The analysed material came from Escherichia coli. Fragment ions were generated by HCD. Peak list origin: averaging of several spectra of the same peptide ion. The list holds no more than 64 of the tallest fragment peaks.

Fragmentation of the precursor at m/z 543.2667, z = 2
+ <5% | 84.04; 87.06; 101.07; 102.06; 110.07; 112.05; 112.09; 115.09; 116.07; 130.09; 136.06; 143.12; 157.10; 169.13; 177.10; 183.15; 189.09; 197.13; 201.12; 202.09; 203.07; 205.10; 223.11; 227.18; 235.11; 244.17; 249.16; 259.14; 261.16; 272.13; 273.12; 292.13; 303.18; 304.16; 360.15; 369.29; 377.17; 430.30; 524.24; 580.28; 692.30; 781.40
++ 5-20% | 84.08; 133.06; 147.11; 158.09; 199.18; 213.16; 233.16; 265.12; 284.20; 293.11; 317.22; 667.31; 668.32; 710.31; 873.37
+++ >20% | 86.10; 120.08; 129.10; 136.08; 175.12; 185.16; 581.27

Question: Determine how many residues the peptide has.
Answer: It contains 9 residues.

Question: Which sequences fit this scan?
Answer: VIYEGFSDR
Conf.: 99%

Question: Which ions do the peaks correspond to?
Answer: 84.04 = Imm-E-18, 86.10 = Imm-L/I, 102.06 = Imm-E, 112.09 = Imm-R-17, 120.08 = Imm-F, 136.08 = Imm-Y, 158.09 = y1-17, 175.12 = y1, 177.10 = int(GF-28), 185.16 = a2, 203.07 = int(SD), 205.10 = int(GF), 213.16 = b2, 235.11 = int(FS), 265.12 = int(YE-28), 272.13 = y2-18, 273.12 = y2-17, 292.13 = int(GFS), 293.11 = int(YE), 360.15 = y3-17, 377.17 = y3, 524.24 = y4, 581.27 = y5, 692.30 = y6-18, 710.31 = y6, 873.37 = y7

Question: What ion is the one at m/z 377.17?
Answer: The peak at m/z 377.17 is y3: the last 3 residues (SDR), charge 1+.

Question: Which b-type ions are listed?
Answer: b2.

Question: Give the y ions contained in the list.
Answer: y1, y3, y4, y5, y6 and y7.